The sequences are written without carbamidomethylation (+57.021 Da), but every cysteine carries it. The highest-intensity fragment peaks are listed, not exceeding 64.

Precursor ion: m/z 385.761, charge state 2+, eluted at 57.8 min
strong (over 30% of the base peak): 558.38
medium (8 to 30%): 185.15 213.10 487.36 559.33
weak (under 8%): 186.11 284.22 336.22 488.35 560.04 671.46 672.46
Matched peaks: 487.36: y5; 558.38: y6; 671.46: y7; 213.10: b2; 284.22: b3; 185.15: a2; 488.35: y5 iso1; 559.33: y6 iso1; 672.46: y7 iso1
Sequence: VLAIGGLK
Confidence: 0.90
Close rivals: none in contention
Modified residues: none
Elemental formula: C36H67N9O9
Explained intensity: 98%
Backbone bonds with an ion: 3 of 7
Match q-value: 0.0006
Order not shown by the fragments: I4-K8

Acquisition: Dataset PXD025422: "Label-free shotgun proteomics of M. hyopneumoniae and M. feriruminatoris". The study's record names Mesomycoplasma hyopneumoniae 232 and Mycoplasma feriruminatoris. Conditions of this sample: strain: 232; material: cells; medium: Hayflick medium without glucose with 0.5% sodium pyruvate; time: 48 h growth. The sample was digested using trypsin. Which instrument and fragmentation? LTQ Orbitrap Velos and CID. Expect fragment mass errors of up to 0.5 m/z.